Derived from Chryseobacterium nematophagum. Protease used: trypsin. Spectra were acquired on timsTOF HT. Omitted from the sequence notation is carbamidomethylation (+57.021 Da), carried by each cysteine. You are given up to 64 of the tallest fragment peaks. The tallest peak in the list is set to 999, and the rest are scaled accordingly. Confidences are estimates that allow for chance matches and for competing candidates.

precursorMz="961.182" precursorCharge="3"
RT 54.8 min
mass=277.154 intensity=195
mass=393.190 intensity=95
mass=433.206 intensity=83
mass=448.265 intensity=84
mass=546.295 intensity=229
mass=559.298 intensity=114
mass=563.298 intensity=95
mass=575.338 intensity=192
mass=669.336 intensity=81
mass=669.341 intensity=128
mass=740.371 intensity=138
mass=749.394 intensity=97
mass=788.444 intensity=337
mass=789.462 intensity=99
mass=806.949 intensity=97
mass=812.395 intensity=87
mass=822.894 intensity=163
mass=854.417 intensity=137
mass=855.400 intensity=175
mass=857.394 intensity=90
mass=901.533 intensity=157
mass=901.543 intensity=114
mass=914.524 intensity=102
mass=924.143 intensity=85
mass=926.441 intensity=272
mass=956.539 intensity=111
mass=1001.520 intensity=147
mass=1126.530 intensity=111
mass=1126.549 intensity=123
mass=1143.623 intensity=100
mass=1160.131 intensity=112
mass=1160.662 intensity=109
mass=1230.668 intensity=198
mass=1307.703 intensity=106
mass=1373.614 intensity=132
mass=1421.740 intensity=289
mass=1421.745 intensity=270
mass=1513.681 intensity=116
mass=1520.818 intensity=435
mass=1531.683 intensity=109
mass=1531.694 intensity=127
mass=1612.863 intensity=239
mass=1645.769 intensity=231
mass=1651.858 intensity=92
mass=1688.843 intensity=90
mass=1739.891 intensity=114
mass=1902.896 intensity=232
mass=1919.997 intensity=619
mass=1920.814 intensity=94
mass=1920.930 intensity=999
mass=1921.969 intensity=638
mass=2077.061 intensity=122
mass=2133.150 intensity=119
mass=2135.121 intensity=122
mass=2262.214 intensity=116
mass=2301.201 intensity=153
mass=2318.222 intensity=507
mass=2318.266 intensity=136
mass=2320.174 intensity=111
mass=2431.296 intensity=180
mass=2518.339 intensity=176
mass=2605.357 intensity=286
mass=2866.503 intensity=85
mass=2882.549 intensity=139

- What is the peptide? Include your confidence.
  IYSSIGQLIM[+15.9949]KGNVMSNQINVSELVK
Match probability: 0.99

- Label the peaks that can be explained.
  y5 (575.338) | y7 (788.444) | y8 (901.533) | y10 (1143.623) | y11 (1230.668) | y19 (2133.150) | y21 (2318.222) | y22 (2431.296) | y23 (2518.339) | y24 (2605.357) | b2 (277.154) | b7 (749.394) | b12 (1307.703) | b13 (1421.745) | b14 (1520.818) | b15 (1651.858) | y18-H2O++ (1001.520) | y21-NH3 (2301.201) | b4-H2O (433.206) | b5-H2O (546.295) | b19-NH3 (2077.061)
Likely also present: LYLGTSCSLADAYLMSR (2+, m/z 960.97): y3 (393.190) | y5 (669.336) | y6 (740.371) | y7 (855.400) | y8 (926.441) | y10 (1126.549) | y12 (1373.614) | y14 (1531.683)